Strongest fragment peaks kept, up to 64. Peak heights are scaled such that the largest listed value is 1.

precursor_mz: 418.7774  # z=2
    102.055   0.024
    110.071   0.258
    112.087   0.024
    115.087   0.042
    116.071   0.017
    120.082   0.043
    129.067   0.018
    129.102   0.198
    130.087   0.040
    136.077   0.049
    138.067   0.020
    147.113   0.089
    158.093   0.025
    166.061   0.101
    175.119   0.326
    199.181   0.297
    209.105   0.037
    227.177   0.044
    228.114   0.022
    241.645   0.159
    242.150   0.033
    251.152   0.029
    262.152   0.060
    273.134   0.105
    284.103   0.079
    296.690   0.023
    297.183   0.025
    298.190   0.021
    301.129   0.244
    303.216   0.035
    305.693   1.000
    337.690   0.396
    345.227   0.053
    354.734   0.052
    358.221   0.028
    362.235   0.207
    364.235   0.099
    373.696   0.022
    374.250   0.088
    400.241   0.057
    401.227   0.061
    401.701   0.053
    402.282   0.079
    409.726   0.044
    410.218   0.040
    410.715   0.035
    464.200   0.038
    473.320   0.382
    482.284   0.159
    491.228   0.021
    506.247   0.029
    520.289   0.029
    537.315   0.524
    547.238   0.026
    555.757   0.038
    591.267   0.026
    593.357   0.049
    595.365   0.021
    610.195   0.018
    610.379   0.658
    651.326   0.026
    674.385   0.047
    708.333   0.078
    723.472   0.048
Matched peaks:
ion	m/z
y1	147.113
y2	303.216
y3	402.282
y4	473.320
y5	610.379
y5++	305.693
y6	723.472
y6++	362.235
b2	227.177
b3	364.235
y1-H2O	129.102
y1-NH3	130.087
y5-NH3	593.357
y5-NH3++	297.183
a2	199.181
int. HA	209.105
int. IH	251.152
Imm-H	110.071
Imm-R-NH3	112.087
Proposed sequence: IIHAVRK, very high
Modified residues: none
Formula: C38H69N13O8
Monoisotopic mass: 835.5392 Da
Organism: Akkermansia muciniphila
Measured neutral mass: 835.540 Da

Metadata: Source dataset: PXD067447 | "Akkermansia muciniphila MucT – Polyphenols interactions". Source species: Akkermansia muciniphila ATCC BAA-835. Sample conditions: strain: MucT (ATCC BAA-835); material: cells; medium: basal medium; treatment: vehicle control; time: 12 h. Cleavage enzyme: trypsin. MS2 spectra: HCD, acquired on Orbitrap Exploris 480.